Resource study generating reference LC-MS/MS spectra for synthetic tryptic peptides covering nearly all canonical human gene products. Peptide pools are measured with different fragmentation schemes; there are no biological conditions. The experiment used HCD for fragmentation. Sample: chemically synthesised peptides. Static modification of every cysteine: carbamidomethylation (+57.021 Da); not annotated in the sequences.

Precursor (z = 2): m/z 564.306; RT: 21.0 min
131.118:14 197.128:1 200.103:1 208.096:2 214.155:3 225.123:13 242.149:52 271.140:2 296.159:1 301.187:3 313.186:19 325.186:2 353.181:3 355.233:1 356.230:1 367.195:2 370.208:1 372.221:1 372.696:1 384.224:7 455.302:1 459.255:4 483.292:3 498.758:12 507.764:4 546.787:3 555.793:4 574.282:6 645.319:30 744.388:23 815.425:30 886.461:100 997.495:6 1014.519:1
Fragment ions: y3 +GPK = 301.187 | y4 +A = 372.221 | y5 +S = 459.255 | y6 +D = 574.282 | y7 +A = 645.319 | y8 +V = 744.388 | y8 2+ = 372.696 | y9 +A = 815.425 | y10 +A = 886.461 | y11 +Q = 1014.519 | y11 2+ = 507.764 | b2 +LQ = 242.149 | b3 +A = 313.186 | b4 +A = 384.224 | b5 +V = 483.292 | y11-NH3 = 997.495 | y11-H2O 2+ = 498.758 | b2-NH3 = 225.123 | b3-NH3 = 296.159 | b4-NH3 = 367.195 | a2 = 214.155 | a4 = 356.230 | p-NH3 2+ = 555.793 | int. QA = 200.103 | int. QAA = 271.140 | int. QAAV = 370.208
Rank 1: LQAAVADSAGPK
Confidence: confident, 99%
Mods: none | Chemical formula: C48H82N14O17 | Share of listed intensity explained: 92% | Bond coverage: 9 of 11 | Measured neutral mass: 1126.597 Da | Order not shown by the fragments: G10-K12